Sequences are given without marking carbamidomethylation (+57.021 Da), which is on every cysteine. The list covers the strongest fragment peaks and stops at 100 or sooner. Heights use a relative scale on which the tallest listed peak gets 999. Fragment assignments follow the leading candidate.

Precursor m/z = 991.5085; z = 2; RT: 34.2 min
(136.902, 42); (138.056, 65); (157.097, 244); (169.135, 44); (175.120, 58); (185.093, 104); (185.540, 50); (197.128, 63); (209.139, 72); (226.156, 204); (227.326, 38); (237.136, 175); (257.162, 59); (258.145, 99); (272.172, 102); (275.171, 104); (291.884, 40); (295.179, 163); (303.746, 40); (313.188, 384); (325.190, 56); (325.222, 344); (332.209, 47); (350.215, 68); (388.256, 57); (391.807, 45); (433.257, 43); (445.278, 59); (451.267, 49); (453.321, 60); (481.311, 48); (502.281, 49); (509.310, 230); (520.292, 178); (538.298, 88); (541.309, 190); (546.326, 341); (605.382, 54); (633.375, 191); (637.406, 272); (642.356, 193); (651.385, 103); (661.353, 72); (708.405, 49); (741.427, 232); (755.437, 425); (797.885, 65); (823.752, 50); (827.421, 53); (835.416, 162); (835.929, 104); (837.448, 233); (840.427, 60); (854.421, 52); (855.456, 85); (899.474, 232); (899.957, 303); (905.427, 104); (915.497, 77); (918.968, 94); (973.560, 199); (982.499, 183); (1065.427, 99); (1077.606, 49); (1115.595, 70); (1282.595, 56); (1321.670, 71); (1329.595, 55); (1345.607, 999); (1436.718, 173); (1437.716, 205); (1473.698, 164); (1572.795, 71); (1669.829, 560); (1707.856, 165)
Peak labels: 275.171: y2 +QK, 388.256: y3 +L, 445.278: y4 +G, 546.326: y5 +T, 661.353: y6 +D, 905.427: y8 +ED, 1345.607: y12, 1473.698: y13 +K, 1572.795: y14 +V, 1669.829: y15 +P, 835.416: y15++, 899.474: y16++ +K, 185.093: b2 +SP, 313.188: b3 +K, 509.310: b5 +PV, 637.406: b6 +K, 1077.606: b10, 1321.670: b12 +ED, 1436.718: b13 +D, 797.885: b15++ +TG, 1707.856: b16 +L, 854.421: b16++, 257.162: y2-H2O, 258.145: y2-NH3, 295.179: b3-H2O, 157.097: a2, 481.311: a5, 982.499: precursor-H2O++, 169.135: internal-PV-CO, 197.128: internal-PV, 226.156: internal-PK, 325.222: internal-KPV, 453.321: internal-KPVK, 1437.716: b13 iso1
Peptide call: SPKPVKPVEDEDDTGLQK [99%]
PTMs: none
Molecular formula: C85H140N22O32
Mass error: +1.0 ppm
Bonds covered: 11 of 17
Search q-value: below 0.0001
Taxon: Mus musculus
Observed mass: 1981.002 Da
Order not shown by the fragments: S1-P2, P7-D10, E11-D12, Q17-K18

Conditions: The sample was obtained from Mus musculus. Conditions of this sample: material: whole brain; genotype: wild type (Grb2 fl/fl control). Digest: trypsin. Spectra from Q Exactive Plus, fragmentation method HCD.